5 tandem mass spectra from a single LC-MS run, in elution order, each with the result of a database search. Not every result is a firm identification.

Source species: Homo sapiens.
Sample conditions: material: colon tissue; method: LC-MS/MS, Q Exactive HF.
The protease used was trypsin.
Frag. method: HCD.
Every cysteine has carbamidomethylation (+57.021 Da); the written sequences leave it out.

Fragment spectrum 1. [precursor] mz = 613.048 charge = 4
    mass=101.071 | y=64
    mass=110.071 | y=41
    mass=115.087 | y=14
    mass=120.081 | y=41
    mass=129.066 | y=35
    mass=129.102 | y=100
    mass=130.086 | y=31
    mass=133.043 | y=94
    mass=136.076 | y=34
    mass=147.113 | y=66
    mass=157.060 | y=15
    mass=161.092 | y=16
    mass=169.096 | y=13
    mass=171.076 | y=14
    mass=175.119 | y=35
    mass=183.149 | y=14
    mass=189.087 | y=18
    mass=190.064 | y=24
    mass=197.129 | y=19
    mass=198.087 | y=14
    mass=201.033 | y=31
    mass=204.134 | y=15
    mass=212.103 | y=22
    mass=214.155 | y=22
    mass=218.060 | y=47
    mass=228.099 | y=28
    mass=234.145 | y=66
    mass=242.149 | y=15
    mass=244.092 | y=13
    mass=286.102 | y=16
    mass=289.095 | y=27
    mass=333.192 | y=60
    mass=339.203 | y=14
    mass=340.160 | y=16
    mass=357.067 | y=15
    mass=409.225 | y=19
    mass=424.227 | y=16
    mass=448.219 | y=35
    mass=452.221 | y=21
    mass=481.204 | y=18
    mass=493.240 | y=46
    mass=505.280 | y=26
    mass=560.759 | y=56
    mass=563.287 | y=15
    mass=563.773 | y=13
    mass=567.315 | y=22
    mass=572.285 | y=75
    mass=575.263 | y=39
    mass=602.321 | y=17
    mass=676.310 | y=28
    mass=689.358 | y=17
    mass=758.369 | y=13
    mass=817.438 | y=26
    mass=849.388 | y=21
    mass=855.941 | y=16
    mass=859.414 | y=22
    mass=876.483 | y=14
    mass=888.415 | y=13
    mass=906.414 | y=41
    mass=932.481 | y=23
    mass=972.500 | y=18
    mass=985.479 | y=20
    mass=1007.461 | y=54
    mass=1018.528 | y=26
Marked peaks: y1 +K 147.11, y2 +S 234.15, y5 +PEN[Deamidated] 575.26, y6 +T 676.31, y8 +QK 932.48, y10++ +PN 572.29, b2 +AG 129.07, b3 +C 289.10, y1-H2O 129.10, y1-NH3 130.09, y10-H2O++ 563.29, y10-NH3++ 563.77, a2 101.07, PIQ internal 339.20, PNQ internal 340.16, PIQLD internal 567.32, imm. H 110.07, imm. C(cam) 133.04
ID: AGCSGLGHPIQLDPNQKTPEN[Deamidated]SK
Conf.: 0.90
Molecular formula: C102H165N31O37S
Intensity explained: 41%
Order taken from the database: A1-G2, S4-D13, P14-N15, Q16-K17, P19-N21

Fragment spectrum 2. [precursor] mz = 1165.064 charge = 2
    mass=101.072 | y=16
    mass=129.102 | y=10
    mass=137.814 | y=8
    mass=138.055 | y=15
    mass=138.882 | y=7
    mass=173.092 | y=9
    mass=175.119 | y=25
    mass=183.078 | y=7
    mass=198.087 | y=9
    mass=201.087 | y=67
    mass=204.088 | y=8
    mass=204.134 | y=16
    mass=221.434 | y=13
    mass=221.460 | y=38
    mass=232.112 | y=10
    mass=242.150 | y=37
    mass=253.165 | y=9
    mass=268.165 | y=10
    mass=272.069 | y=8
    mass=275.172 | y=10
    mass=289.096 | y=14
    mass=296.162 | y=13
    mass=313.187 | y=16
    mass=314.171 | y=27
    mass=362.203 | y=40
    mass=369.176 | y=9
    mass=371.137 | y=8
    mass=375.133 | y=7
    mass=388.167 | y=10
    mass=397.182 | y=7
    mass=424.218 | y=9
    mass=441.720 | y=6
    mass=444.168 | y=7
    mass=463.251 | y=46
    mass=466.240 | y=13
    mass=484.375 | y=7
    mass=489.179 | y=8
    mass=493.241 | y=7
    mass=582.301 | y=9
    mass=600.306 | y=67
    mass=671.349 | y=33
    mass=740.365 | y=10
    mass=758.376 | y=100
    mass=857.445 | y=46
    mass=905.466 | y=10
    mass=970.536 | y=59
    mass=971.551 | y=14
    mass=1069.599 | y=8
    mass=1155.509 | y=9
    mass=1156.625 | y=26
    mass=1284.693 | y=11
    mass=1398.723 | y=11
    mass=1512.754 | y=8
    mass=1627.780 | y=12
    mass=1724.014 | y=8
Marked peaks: y2 +GK 204.13, y3 +A 275.17, y4 +S 362.20, y5 +T 463.25, y6 +H 600.31, y7 +A 671.35, y8 +S 758.38, y9 +V 857.45, y10 +L 970.54, y11 +V 1069.60, y12 +S 1156.63, y13 +Q 1284.69, y14 +N 1398.72, y15 +N 1512.75, y16 +D 1627.78, b2 +EA 201.09, b3 +I 314.17, y1-H2O 129.10, y6-H2O 582.30, y8-H2O 740.37, b2-H2O 183.08, b3-H2O 296.16, b4-H2O 424.22, a2 173.09, IQ internal 242.15, QC internal 289.10, AIQ internal 313.19, CVD internal 375.13, QCV internal 388.17, SAHT internal 397.18, CVDN internal 489.18, imm. Q 101.07
ID: EAIQCVDNNQSVLVSAHTSAGK with an M+1 precursor
Conf.: 0.90
Molecular formula: C95H158N30O36S
Intensity explained: 75%
Order taken from the database: E1-A2, Q4-V6, G21-K22

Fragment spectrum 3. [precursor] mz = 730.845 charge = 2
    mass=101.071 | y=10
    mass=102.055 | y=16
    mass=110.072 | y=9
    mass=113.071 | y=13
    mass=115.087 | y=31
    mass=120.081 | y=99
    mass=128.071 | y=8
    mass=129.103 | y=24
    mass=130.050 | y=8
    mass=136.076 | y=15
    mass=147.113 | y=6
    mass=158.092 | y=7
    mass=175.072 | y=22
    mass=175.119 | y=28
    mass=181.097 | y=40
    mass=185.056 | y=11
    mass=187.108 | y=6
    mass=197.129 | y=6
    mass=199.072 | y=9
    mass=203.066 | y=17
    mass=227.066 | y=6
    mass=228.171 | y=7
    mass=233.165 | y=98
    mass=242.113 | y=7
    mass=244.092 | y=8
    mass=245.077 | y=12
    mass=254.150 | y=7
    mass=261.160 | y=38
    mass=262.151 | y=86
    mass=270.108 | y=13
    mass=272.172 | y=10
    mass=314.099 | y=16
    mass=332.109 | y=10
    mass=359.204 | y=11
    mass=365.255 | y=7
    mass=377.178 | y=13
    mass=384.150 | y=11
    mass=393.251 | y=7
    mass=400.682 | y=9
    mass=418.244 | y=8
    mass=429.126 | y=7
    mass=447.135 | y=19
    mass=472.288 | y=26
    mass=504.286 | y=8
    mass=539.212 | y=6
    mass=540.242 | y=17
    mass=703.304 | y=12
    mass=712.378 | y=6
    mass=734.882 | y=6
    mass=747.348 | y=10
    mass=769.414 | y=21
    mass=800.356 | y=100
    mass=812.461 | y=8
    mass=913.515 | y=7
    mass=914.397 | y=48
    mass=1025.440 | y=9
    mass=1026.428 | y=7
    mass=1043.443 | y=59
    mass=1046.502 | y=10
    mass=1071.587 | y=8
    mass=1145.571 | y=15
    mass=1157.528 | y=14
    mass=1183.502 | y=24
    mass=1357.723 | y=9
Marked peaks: y1 +R 175.12, y2 +S 262.15, y3 +D 377.18, y4 +Y 540.24, y5 +Y 703.30, y6 +P 800.36, y6++ 400.68, y7 +N 914.40, y8 +E 1043.44, b2 +FL 261.16, b3 +R[Deamidated] 418.24, y1-NH3 158.09, y8-H2O 1025.44, y9-NH3 1183.50, a2 233.17, DS-CO internal 175.07, DS-H2O internal 185.06, DS internal 203.07, EN internal 244.09, PYYD internal 539.21, imm. E 102.06, imm. F 120.08, imm. Y 136.08
ID: FLR[Deamidated]ENPYYDSR
Conf.: 0.99
Molecular formula: C66H93N17O21
Intensity explained: 61%
Order taken from the database: F1-L2

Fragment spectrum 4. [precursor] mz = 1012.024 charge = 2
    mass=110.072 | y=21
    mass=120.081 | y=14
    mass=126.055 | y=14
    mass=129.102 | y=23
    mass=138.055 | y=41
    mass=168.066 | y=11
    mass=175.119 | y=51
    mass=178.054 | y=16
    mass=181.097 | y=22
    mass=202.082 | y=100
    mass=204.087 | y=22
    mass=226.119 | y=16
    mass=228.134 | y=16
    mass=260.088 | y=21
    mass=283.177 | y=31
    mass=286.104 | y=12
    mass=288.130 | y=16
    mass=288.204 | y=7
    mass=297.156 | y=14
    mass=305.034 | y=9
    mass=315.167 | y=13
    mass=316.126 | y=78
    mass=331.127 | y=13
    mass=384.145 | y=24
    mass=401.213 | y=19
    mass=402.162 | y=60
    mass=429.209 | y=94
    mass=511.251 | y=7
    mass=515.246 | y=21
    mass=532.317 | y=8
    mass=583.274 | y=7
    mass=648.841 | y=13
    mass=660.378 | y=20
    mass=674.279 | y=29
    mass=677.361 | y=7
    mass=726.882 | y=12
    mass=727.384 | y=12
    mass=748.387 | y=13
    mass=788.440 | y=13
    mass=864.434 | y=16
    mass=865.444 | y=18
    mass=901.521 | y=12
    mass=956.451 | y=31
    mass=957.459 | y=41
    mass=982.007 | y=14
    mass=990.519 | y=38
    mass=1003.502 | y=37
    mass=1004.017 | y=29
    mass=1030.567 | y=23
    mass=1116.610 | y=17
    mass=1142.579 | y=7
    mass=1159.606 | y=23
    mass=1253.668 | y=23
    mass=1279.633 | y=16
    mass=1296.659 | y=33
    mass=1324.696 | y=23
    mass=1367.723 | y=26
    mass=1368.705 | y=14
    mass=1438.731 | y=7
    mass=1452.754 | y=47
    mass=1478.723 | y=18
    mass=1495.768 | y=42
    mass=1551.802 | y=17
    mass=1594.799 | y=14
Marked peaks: y1 +R 175.12, y2 +I 288.20, y5 +Q[Deamidated]SR 660.38, y6 +Q 788.44, y7 +L 901.52, y8 +E 1030.57, y9 +E 1159.61, y10 +H 1296.66, y10++ 648.84, y11 +A 1367.72, y12 +A 1438.73, y13 +G 1495.77, y13++ 748.39, b2 +NS 202.08, b3 +N 316.13, b4 +L 429.21, b8 727.38, b9 +H 864.43, y9-NH3 1142.58, y10-NH3 1279.63, y13-NH3 1478.72, b5-NH3 511.25, a3 288.13, a4 401.21, p-NH3++ 1003.50, NL internal 228.13, SNL-H2O internal 297.16, SNL internal 315.17, imm. H 110.07
ID: NSNLVGAAHEELQQ[Deamidated]SRIR
Conf.: 0.55
Close rivals: NSNLVGAAHEELQQSR[Deamidated]IR (0.35); NSNLVGAAHEELQ[Deamidated]QSRIR (0.05)

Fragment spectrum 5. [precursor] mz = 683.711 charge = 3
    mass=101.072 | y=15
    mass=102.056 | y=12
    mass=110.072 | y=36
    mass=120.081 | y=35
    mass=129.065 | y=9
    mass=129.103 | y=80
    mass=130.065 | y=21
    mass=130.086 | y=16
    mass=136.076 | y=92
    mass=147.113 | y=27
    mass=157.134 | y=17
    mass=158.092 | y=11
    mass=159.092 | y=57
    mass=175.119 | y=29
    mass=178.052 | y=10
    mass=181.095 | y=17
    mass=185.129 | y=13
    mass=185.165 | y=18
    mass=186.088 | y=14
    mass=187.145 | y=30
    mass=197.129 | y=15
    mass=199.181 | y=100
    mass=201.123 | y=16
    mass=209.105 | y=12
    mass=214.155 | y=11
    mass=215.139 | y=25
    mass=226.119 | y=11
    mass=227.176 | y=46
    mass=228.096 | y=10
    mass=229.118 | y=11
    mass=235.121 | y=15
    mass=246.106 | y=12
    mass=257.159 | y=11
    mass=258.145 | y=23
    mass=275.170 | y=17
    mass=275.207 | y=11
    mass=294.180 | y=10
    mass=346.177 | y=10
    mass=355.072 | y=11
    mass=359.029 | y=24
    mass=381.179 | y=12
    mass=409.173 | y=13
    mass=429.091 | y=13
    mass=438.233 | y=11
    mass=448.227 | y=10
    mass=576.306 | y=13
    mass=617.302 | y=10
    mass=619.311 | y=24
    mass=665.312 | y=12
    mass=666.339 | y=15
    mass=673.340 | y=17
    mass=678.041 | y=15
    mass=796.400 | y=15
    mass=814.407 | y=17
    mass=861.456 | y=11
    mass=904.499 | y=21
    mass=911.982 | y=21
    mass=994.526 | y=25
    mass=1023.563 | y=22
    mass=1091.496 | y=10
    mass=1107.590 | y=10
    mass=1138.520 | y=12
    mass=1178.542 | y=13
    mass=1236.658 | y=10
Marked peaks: y1 +K 147.11, y2 +K 275.21, y10 994.53, y12 +EL 1236.66, y16++ 861.46, y17++ +T 911.98, b2 +LL 227.18, y1-H2O 129.10, y1-NH3 130.09, y15-NH3++ 796.40, a2 199.18, p-NH3+++ 678.04, LGS internal 258.15, imm. E 102.06, imm. F 120.08
ID: LLTLEDKELGSGNFGTVKK
Conf.: 0.90
Molecular formula: C91H153N23O30
Intensity explained: 34%
Order taken from the database: L4-K7, E8-L9, G10-V17